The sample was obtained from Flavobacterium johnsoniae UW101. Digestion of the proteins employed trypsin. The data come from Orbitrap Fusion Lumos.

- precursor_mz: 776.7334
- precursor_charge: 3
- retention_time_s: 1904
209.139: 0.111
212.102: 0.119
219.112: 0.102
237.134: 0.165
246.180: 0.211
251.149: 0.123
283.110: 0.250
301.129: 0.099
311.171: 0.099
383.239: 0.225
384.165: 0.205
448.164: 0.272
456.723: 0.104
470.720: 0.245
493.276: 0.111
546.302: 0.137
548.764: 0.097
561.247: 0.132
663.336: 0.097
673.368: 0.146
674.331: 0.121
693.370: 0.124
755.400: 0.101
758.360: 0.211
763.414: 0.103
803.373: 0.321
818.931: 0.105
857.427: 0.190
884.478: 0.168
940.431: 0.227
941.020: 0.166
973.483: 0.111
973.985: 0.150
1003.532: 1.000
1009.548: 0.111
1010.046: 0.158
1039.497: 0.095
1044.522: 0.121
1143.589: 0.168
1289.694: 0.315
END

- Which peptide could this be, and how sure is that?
  M(ox)YHLLEHVGTKPNVFYHVK [confident]

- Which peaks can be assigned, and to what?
  1003.532 y8, 803.373 b6, 1289.694 y11, 448.164 b3, 283.110 a2, 470.720 b7^2+, 940.431 b7, 383.239 y3, 246.180 y2, 758.360 internal PNVFYH, 384.165 b3-CH4SO, 884.478 y15^2+, 941.020 y16^2+, 237.134 internal HV, 1010.046 y17^2+ M+1, 973.985 b16^2+ M+1, 673.368 y17^3+, 546.302 y4, 561.247 b4, 693.370 y5, 251.149 internal HL, 674.331 b5, 212.102 internal PN, 973.483 b16^2+, 209.139 internal HV-CO, 493.276 internal HLLE, 1009.548 y17^2+, 818.931 y14-H2O^2+, 763.414 y13^2+, 755.400 precursor-CH4SO^3+, 301.129 internal YH, 311.171 internal PNV, 663.336 b11^2+, 548.764 b9^2+, 1039.497 b8